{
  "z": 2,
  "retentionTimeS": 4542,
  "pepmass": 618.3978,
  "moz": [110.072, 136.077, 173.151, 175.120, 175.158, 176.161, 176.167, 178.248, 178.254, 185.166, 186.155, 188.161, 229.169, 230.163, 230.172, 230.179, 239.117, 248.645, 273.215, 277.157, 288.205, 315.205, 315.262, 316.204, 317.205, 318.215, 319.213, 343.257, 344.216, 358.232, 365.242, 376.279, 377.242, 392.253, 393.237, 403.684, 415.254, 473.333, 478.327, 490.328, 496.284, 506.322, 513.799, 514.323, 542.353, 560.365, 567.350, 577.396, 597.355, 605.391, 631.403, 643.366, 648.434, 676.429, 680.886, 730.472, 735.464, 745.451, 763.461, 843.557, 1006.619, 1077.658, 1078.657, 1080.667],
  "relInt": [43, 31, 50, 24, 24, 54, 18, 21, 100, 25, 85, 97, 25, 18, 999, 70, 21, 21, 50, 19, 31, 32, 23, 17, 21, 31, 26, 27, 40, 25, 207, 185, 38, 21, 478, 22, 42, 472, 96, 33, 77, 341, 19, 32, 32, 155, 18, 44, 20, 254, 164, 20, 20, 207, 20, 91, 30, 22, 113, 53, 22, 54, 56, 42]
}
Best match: [TMT6plex]-YLVASPK[TMT6plex] (99%)
PTMs: a TMT 6/10/11-plex tag on the N-terminus and a TMT 6/10/11-plex tag on K7; Precursor error: +9.7 ppm; Bond coverage: 6 of 6; From protein: 2-succinyl-5-enolpyruvyl-6-hydroxy-3-cyclohexene-1-carboxylate synthase (menD, B8FTY8); Species: Desulfitobacterium hafniense; Observed mass: 1234.781 Da
Fragment annotation: 136.077 -> Imm-Y | 230.172 -> tag ion | 316.204 -> y4(2+) | 365.242 -> a1 | 376.279 -> y1 | 393.237 -> b1 | 473.333 -> y2 | 478.327 -> a2 | 506.322 -> b2 | 542.353 -> y3-H2O | 560.365 -> y3 | 577.396 -> a3 | 605.391 -> b3 | 631.403 -> y4 | 648.434 -> a4 | 676.429 -> b4 | 730.472 -> y5 | 735.464 -> a5 | 745.451 -> b5-H2O | 763.461 -> b5 | 843.557 -> y6

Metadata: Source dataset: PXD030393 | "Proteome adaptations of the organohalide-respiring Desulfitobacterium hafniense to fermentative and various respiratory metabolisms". Sample source (organism): Desulfitobacterium hafniense DCB-2. Sample conditions: strain: DCB-2; material: cells; extract: OFF-Gel peptide fraction; fraction: 12. Protein digestion was performed with trypsin. Data were collected with HCD fragmentation on Orbitrap Fusion Lumos.